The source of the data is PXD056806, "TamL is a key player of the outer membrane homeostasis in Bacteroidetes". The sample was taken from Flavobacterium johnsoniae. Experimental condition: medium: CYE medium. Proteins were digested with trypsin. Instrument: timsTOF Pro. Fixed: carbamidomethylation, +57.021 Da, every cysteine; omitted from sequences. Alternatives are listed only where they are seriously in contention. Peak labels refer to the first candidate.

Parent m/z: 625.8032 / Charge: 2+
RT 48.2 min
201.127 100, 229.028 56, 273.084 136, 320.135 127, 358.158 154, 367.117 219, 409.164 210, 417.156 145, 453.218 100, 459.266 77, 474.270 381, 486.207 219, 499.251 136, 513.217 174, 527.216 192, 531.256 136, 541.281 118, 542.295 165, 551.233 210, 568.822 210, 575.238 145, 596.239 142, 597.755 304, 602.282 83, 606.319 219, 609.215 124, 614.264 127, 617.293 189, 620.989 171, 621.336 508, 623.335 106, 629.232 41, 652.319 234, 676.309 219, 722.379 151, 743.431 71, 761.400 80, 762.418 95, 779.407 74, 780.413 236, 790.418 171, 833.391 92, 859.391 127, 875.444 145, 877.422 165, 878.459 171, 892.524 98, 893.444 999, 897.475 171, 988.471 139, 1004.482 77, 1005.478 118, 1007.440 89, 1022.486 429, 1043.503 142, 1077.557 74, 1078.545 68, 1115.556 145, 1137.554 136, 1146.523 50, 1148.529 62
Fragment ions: {"474.27": "y4", "621.34": "y5 +F", "722.38": "y6 +T", "779.41": "y7 +G", "893.44": "y8 +N", "1022.49": "y9 +E", "358.16": "b3 +DLE", "761.40": "y7-H2O", "875.44": "y8-H2O", "1004.48": "y9-H2O", "1005.48": "y9-NH3", "201.13": "a2", "617.29": "precursor-NH3^2+"}
Candidates, best first:
- DLENGTFEVAR (confidence 99%)
Modifications: none
Chemical formula: C53H83N15O20
Calculated monoisotopic mass: 1249.5939 Da
Mass error: -1.6 ppm
Intensity explained: 33%
Backbone bonds with an ion: 6 of 10
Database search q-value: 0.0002
Source protein: Proline--tRNA ligase (proS, A5FA31)
Position in protein: 368-378
Residues the ladder does not order: D1-L2, E8-R11